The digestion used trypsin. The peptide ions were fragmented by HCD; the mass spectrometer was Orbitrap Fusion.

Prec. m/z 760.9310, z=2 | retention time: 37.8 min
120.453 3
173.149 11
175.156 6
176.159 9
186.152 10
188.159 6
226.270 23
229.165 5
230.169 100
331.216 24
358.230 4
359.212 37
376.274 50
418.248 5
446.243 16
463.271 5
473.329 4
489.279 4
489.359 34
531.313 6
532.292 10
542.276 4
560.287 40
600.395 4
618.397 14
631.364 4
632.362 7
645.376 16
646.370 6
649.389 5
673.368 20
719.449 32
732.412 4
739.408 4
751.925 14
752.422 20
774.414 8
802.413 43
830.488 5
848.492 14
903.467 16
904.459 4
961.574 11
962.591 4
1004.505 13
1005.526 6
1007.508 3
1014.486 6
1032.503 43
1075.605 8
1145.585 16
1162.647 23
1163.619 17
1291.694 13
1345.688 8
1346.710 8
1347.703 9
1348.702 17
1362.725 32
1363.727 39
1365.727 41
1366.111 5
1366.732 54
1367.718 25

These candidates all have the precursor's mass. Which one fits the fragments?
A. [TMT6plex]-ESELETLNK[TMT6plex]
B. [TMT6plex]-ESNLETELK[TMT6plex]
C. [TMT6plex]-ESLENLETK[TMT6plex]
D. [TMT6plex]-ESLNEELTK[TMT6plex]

B; [TMT6plex]-ESNLETELK[TMT6plex].

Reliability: 99%
Ion assignments: {"y1": 376.274, "y2": 489.359, "y3": 618.397, "y4": 719.449, "y5": 848.492, "y6": 961.574, "y7": 1075.605, "y8": 1162.647, "b1": 359.212, "b2": 446.243, "b3": 560.287, "b4": 673.368, "b5": 802.413, "b6": 903.467, "b7": 1032.503, "b8": 1145.585, "y3-18": 600.395, "y5-18": 830.488, "b3-18": 542.276, "b7-18": 1014.486, "a1": 331.216, "a2": 418.248, "a3": 532.292, "a4": 645.376, "a5": 774.414, "a7": 1004.505, "precursor-18^2+": 751.925, "precursor-17^2+": 752.422, "intact tag": 230.169}